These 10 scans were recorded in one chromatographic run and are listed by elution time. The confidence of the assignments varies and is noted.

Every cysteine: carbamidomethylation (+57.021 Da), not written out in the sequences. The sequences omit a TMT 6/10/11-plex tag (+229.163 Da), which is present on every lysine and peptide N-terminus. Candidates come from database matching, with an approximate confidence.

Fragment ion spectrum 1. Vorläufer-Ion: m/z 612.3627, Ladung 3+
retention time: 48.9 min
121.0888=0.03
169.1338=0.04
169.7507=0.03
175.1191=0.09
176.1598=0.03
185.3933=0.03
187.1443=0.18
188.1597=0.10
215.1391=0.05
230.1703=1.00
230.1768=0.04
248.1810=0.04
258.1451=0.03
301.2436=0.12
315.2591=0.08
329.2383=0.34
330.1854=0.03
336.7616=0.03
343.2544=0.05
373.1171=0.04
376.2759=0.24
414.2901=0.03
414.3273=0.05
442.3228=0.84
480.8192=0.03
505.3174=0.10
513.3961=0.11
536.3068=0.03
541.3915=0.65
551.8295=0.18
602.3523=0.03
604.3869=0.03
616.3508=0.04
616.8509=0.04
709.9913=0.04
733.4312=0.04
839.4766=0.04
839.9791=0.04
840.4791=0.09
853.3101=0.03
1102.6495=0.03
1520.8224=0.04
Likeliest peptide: LKGTEDEVEK
Certainty: high
Theoretical neutral mass: 1834.0656 Da
Explained intensity: 36%
Interpreted peaks: 230.17 -> whole tag; 315.26 -> a1; 343.25 -> b1; 376.28 -> y1; 505.32 -> y2; 551.83 -> b6(2+); 604.39 -> y3; 616.35 -> b7(2+); 616.85 -> b7(2+) isotope; 733.43 -> y4; 1102.65 -> b6

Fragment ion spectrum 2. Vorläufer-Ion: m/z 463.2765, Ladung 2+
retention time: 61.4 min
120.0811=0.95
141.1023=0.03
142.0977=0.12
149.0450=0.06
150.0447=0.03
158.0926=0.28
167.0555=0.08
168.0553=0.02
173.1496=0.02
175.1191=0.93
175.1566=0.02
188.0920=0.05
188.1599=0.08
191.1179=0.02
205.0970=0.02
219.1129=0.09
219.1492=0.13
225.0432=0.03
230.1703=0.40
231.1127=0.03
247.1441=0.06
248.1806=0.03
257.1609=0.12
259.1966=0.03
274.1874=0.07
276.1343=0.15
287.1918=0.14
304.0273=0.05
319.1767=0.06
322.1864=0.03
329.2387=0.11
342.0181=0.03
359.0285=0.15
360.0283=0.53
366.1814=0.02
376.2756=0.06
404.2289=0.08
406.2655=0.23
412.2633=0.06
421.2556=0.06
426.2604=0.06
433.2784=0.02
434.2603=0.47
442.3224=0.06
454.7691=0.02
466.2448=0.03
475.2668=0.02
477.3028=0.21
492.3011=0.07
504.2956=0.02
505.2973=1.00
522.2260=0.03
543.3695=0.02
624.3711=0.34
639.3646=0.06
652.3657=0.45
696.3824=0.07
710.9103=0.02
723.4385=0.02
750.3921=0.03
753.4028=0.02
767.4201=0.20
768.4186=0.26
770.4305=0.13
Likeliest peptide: no confident match

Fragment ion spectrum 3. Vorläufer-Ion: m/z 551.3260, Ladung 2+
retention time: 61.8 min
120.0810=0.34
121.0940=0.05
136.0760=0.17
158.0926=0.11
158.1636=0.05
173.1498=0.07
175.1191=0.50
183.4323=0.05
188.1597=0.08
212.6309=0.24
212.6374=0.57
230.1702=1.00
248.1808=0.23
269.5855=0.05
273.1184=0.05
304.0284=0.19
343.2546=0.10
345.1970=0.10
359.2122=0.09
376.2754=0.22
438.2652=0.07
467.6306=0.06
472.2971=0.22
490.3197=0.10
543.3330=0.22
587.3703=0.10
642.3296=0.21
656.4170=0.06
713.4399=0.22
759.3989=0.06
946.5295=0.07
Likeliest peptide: LEALGVDR
Certainty: high
Theoretical neutral mass: 1100.6393 Da
Explained intensity: 45%
Interpreted peaks: 158.09 -> y1-NH3; 175.12 -> y1; 230.17 -> whole tag; 273.12 -> y2-NH3; 343.25 -> b1; 472.30 -> b2; 543.33 -> b3; 656.42 -> b4; 713.44 -> b5; 759.40 -> y7

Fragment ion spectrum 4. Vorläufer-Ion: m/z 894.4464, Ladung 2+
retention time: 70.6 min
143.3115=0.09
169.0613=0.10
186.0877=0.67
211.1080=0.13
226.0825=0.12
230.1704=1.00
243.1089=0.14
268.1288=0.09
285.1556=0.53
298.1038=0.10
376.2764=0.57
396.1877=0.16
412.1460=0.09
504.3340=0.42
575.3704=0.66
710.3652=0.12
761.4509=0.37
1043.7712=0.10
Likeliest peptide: unassigned

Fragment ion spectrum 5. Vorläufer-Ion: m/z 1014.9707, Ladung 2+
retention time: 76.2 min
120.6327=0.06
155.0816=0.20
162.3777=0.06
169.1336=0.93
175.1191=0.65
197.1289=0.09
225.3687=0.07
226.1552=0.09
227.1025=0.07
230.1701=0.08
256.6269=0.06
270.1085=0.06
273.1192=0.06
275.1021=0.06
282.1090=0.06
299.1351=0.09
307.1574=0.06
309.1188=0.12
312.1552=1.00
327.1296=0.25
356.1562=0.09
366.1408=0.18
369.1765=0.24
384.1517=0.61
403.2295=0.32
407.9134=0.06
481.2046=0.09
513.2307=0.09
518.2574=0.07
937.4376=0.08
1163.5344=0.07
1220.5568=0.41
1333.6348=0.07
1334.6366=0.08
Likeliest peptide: unknown

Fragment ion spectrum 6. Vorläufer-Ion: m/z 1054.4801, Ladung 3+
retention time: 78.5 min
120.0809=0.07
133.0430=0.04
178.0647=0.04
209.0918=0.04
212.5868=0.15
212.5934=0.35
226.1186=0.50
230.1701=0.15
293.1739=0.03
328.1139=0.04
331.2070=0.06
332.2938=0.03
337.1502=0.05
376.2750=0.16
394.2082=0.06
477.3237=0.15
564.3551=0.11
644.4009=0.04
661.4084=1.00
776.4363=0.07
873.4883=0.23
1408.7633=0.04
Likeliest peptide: M(+15.99)HPEVDGEDVPGQM(+15.99)GSSGCGPDTSPK
Certainty: low
Interpreted peaks: 133.04 -> imm. C(cam); 230.17 -> whole tag; 331.21 -> y4(2+); 376.28 -> y1; 661.41 -> y4; 776.44 -> y5; 873.49 -> y6

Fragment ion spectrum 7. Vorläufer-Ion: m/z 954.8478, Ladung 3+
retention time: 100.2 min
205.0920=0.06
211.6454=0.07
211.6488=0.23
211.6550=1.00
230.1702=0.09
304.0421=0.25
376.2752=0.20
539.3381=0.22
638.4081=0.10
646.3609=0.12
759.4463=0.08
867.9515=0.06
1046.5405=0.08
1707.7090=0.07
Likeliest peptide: unassigned

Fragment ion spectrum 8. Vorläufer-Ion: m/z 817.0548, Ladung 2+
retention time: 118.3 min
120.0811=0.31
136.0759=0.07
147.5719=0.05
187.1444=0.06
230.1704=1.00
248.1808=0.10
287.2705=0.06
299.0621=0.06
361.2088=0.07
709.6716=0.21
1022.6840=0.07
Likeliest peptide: unknown

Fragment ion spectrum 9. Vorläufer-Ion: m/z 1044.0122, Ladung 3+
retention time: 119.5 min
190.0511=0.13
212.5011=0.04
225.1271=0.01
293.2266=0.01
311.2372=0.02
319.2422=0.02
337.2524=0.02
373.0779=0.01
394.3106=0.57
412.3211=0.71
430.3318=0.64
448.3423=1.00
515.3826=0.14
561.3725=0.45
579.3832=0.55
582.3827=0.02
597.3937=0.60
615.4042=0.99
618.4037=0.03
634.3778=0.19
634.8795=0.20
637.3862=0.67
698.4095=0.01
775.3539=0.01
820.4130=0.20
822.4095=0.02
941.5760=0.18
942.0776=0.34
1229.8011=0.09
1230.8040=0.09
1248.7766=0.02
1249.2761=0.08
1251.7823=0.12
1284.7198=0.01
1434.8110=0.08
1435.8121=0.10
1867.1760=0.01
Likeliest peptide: no confident match

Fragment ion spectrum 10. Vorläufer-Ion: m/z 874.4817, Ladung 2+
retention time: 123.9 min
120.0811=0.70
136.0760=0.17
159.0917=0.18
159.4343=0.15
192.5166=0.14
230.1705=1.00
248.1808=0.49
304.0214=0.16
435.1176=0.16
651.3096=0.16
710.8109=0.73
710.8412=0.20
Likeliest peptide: not identified

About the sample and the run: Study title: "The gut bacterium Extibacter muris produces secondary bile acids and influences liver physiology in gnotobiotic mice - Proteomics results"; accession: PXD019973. The biological material was derived from Mus musculus. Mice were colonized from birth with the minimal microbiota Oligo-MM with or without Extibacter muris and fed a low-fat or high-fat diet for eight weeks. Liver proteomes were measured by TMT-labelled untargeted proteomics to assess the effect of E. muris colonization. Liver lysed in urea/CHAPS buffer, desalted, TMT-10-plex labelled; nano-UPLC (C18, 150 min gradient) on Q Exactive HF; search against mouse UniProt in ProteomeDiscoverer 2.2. Sample details: material: liver. Enzymatic digestion was performed using trypsin. The experiment used Q Exactive HF as its mass spectrometer.